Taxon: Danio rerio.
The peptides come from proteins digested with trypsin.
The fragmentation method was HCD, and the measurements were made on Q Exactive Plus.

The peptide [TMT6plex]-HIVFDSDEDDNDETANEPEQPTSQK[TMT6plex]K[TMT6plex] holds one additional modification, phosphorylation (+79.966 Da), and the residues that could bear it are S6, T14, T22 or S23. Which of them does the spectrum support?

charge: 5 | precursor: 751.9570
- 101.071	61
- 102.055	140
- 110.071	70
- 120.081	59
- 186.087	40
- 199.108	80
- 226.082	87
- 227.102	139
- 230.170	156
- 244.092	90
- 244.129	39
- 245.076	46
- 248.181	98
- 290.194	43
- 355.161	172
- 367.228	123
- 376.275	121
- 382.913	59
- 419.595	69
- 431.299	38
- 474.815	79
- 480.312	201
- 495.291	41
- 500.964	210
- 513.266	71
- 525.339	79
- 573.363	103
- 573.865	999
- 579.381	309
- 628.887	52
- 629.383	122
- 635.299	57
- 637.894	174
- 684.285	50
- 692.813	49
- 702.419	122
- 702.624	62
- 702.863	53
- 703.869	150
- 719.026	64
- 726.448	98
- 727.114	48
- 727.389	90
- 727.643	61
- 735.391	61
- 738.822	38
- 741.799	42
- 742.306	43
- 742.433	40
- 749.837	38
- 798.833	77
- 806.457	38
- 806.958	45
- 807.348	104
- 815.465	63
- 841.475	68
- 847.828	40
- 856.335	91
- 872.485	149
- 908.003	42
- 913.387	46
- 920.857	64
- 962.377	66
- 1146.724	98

The site is S6: [TMT6plex]-HIVFDS[Phospho]DEDDNDETANEPEQPTSQK[TMT6plex]K[TMT6plex]. b9^2 at 684.285, b12^2 at 856.335 and b13^2 at 920.857 will fit S6 but will not fit T14. The fragment evidence, y9^3 at 500.964, y6^2 at 573.865 and y7^2 at 637.894, agrees with S6 but not with T22. S6 fits y9^3 at 500.964, y6^2 at 573.865 and y7^2 at 637.894; the alternative, S23, fails to.

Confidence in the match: 0.99
Peak assignments:
y1 +K[TMT6plex]	376.28
y3^2 +QK[TMT6plex]	431.30
y4^2 +S	474.82
y5^2 +T	525.34
y6 +P	1146.72
y6^2	573.87
y6^3	382.91
y7^2 +Q	637.89
y8^2 +E	702.42
y9^3 +P	500.96
y10^2 +E	815.47
y11^2 +N	872.49
y12^2 +A	908.00
b1 +[TMT6plex]-H	367.23
b2 +I	480.31
b3 +V	579.38
b3^2	290.19
b4 +F	726.45
b5 +D	841.48
b9^2	684.29
b10^2 +D	741.80
b12^2 +ND	856.34
b13^2 +E	920.86
y7-H2O^2	628.89
y7-NH3^2	629.38
y9-NH3^2	742.43
y10-H2O^2	806.46
y10-NH3^2	806.96
b7-H3PO4^2	513.27
b9-H3PO4^2	635.30
b10-H3PO4^2	692.81
b11-H3PO4^2	749.84
b12-H3PO4^2	807.35
b12-NH3^2	847.83
b14-H2O^2	962.38
internal AN	186.09
internal PT	199.11
internal NE-H2O	226.08
internal EP	227.10
internal NE	244.09
internal DE	245.08
internal PEQ	355.16
imm Q	101.07
imm E	102.06
imm H	110.07
imm F	120.08
tag ion	230.17
b10^2 13C	742.31